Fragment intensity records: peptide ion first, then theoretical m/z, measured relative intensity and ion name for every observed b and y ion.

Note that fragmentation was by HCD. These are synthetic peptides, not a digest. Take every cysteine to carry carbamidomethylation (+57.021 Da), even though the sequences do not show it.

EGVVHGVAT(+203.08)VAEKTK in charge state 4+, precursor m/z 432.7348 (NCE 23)
* 147.113:500 = y(1)+
* 248.160:600 = y(2)+
* 286.140:200 = b(3)+
* 288.671:1801 = y(5)++
* 338.205:2000 = y(6)++
* 376.255:600 = y(3)+
* 505.298:2700 = y(4)+
* 522.267:100 = b(5)+
* 575.322:100 = y(9)++
* 576.335:10000 = y(5)+
* 675.404:2900 = y(6)+
* 749.394:600 = b(8)+

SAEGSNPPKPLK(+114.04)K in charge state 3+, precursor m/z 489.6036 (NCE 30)
* 147.113:1300 = y(1)+
* 159.076:4700 = b(2)+
* 288.119:200 = b(3)+
* 389.251:600 = y(2)+
* 412.771:200 = y(6)++
* 461.298:4800 = y(7)++
* 518.319:900 = y(8)++
* 561.835:700 = y(9)++
* 590.346:7798 = y(10)++
* 599.388:1899 = y(4)+
* 654.867:10000 = y(11)++
* 690.386:1200 = y(12)++
* 727.482:200 = y(5)+
* 824.535:1300 = y(6)+
* 921.588:2500 = y(7)+

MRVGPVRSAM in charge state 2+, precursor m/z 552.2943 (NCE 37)
* 150.058:1600 = y(1)+
* 221.095:500 = y(2)+
* 271.149:300 = b(5)++
* 288.149:1700 = b(2)+
* 330.679:200 = y(6)++
* 387.217:200 = b(3)+
* 398.734:1899 = b(7)++
* 442.250:600 = b(8)++
* 444.239:800 = b(4)+
* 464.229:300 = y(4)+
* 477.769:500 = b(9)++
* 486.774:10000 = y(9)++
* 541.292:200 = b(5)+
* 640.360:1400 = b(6)+
* 660.350:1200 = y(6)+
* 717.371:4700 = y(7)+
* 816.440:5298 = y(8)+
* 972.541:200 = y(9)+